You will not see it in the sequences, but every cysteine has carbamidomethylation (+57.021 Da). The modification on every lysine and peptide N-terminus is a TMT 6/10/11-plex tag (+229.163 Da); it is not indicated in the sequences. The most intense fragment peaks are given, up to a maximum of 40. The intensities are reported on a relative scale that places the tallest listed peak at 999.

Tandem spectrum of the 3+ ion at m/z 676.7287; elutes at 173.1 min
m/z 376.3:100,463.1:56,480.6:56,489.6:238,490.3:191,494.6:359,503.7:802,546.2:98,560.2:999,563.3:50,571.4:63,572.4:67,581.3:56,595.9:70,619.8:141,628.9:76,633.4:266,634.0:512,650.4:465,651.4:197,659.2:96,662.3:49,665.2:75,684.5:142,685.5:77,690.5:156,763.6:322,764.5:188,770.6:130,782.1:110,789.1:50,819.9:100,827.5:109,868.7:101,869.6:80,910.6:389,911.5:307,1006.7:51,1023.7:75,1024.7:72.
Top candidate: IEVLPSHLFLCNK
ID confidence: very strong
Other contenders: n/a
Modified residues: only the fixed ones
Chemical formula: C88[13C]8H156N20[15N]2O23S
Theoretical neutral mass: 2027.1643 Da
Explained intensity: 60%
Bonds covered: 8 of 12
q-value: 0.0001
Source protein: Volume-regulated anion channel subunit LRRC8C (LRRC8C, Q8TDW0)
Location: 672-684
Order not fixed by the main ion series: I1-V3, P5-S6, C11-N12
Explained peaks: 560.2 is b8^2+, 503.7 is b7^2+, 650.4 is y3, 910.6 is y5, 494.6 is b7-H2O^2+, 763.6 is y4, 633.4 is y3-NH3 or b9^2+, 651.4 is y3 13C, 764.5 is y4 13C, 684.5 is b4, 868.7 is b6, 376.3 is y1, 685.5 is b4 13C, 1023.7 is y6, 571.4 is b3

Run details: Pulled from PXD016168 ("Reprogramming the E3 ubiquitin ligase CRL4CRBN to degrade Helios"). Biological source: Homo sapiens. The sample: run type: fraction series; strain: Jurkat; material: cells; health: T-cell acute lymphoblastic leukemia cell line; time: 4 hours; tmt channels: vehicle (DMSO) x3, ALV1 1 µM, ALV2 1 µM; fraction: 21. Digested with trypsin. Note that the data were acquired on Orbitrap Fusion Lumos with CID fragmentation. Expect fragment mass errors of up to 0.5 m/z.